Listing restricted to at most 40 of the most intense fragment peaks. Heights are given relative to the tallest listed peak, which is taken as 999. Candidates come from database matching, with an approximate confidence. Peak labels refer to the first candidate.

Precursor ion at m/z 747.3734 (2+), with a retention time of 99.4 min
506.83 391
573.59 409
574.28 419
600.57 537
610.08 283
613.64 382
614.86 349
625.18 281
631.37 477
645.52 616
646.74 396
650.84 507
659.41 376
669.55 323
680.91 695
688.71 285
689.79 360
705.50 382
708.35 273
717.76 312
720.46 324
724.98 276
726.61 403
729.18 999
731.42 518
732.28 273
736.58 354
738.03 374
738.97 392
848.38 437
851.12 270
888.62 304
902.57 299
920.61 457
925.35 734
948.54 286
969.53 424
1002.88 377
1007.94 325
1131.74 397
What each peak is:
mz,ion
920.61,y9
574.28,b5
631.37,b6
1131.74,b10
902.57,y9-H2O
Possible peptides:
1) FVDVLGLEEESLGS (doubtful)
Neutral mass: 1492.732 Da

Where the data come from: Sample organism: Homo sapiens. Conditions of this sample: material: neurons. Digested with trypsin. Measured on LTQ Orbitrap Velos (CID). Low-resolution MS/MS; allow 0.5 m/z on fragment masses.